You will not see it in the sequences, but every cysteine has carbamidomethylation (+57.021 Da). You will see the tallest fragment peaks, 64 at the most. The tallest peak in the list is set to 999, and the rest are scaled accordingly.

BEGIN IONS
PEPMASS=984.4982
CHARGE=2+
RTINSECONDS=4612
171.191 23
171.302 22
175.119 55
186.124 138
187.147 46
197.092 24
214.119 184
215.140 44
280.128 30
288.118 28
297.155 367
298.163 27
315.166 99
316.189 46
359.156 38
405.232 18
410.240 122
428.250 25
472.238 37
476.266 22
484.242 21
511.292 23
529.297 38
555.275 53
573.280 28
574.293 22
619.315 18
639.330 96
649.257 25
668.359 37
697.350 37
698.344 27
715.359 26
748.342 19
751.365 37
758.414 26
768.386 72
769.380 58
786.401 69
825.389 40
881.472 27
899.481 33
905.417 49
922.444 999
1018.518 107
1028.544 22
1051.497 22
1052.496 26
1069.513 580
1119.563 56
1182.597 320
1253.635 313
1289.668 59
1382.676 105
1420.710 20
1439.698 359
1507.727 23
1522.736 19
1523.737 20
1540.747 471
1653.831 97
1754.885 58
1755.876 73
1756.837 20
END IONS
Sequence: NVTITGEALFPGEYAMVR
Conf.: confident, 99%
Formula: C88H138N22O27S | Calculated monoisotopic mass: 1966.9822 Da | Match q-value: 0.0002 | Source protein: Putative polysaccharide biosynthesis protein (PBR_2420, D8DUM1) | Position in protein: 534-551 | Taxon: Segatella baroniae | Residues the ladder does not order: N1-V2, G12-E13, M16-V17
Peak assignments: 175.119 y1, 405.232 y3, 476.266 y4, 639.330 y5, 825.389 y7, 922.444 y8, 1069.513 y9, 1182.597 y10, 1253.635 y11, 1382.676 y12, 1439.698 y13, 1540.747 y14, 1653.831 y15, 1754.885 y16, 214.119 b2, 315.166 b3, 428.250 b4, 529.297 b5, 715.359 b7, 786.401 b8, 899.481 b9, 905.417 y8-NH3, 1051.497 y9-H2O, 1052.496 y9-NH3, 1522.736 y14-H2O, 197.092 b2-NH3, 297.155 b3-H2O, 410.240 b4-H2O, 511.292 b5-H2O, 697.350 b7-H2O, 769.380 b8-NH3, 881.472 b9-H2O, 1028.544 b10-H2O, 186.124 a2, 215.140 int TI, 288.118 int TGE, 316.189 int TIT, 359.156 int TGEA, 1523.737 y14-H2O M+1, 1755.876 y16 M+1

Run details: Sample species: Segatella baroniae B14. Experimental condition: strain: B14; material: cells; medium: M2-B. Protein cleavage by trypsin. Peptides were fragmented with HCD and the spectra were recorded on Q Exactive HF.